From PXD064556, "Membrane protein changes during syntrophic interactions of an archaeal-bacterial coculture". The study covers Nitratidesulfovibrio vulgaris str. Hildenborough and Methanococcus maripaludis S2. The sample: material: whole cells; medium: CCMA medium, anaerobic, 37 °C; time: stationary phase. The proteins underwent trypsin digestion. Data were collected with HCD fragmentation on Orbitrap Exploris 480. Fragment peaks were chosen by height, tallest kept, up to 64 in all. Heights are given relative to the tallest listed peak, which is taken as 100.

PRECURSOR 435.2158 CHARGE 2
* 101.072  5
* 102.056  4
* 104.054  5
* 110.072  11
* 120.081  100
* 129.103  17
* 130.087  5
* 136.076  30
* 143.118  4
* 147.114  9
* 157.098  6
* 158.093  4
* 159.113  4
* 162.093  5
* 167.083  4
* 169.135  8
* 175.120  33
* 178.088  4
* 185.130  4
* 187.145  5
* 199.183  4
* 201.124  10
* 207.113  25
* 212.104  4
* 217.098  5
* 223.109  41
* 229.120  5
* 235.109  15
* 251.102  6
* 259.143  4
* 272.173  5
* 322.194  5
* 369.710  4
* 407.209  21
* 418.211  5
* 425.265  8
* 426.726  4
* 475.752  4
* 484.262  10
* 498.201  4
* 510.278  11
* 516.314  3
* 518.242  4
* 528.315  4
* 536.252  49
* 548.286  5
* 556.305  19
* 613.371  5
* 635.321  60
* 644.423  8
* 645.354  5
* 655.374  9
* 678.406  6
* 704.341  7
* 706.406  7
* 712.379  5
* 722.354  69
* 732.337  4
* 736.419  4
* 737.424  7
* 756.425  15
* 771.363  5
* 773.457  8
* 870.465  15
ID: FSVEMTR
Match confidence: 99%
Mods: none
Theoretical neutral mass: 868.4113 Da
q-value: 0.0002
Protein: Sugar fermentation stimulation protein homolog (sfsA, P61663)
Residues the ladder does not order: M5-T6
Interpreted peaks: y1 = 175.12, y3 = 407.21, y4 = 536.25, y5 = 635.32, y6 = 722.35, b2 = 235.11, y1-NH3 = 158.09, y2-NH3 = 259.14, y4-H2O = 518.24, y6-H2O = 704.34, b2-H2O = 217.10, a2 = 207.11, internal VE-CO = 201.12, internal VE = 229.12, Imm-E = 102.06, Imm-M = 104.05, Imm-F = 120.08
Apparently also in the isolation window: SYSPNTVMHLR/3 at m/z 435.55, with b2 = 251.10, y3 = 425.27, y4 = 556.31, y5 = 655.37, y6 = 756.43, y7 = 870.47